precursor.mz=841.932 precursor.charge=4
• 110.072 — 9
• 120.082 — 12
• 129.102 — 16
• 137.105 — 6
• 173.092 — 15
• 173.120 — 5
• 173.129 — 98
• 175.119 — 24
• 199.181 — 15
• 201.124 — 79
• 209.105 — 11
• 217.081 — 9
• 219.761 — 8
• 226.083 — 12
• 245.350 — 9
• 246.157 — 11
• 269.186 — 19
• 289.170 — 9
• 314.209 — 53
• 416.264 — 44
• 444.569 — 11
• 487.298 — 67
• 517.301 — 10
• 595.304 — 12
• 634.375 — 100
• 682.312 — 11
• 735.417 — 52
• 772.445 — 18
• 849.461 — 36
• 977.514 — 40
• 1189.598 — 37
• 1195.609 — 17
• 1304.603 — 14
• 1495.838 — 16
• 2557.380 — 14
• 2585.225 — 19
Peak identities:
ion	m/z
y1	175.119
y2	246.157
y4	416.264
y5	487.298
y6	634.375
y7	735.417
y8	849.461
y9	977.514
y11	1189.598
y11++	595.304
b2	201.124
b3	314.209
b7	772.445
a2	173.129
internal AH	209.105
immonium H	110.072
immonium F	120.082
What it could be:
* SLILAHHIM(+15.99)GAGFGFHNIKDPDQNTFAGLAR: fairly high
Calculated monoisotopic mass: 3363.6935 Da
Protein: Toll-like receptor 5 (TLR5, O60602)
Location: 257-287
Species: Homo sapiens
Residues whose order the peaks leave open: S1-L2, L4-H7, I8-D20, P21-D22, G28-L29

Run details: Species of origin: Homo sapiens. How were the ions fragmented? By HCD.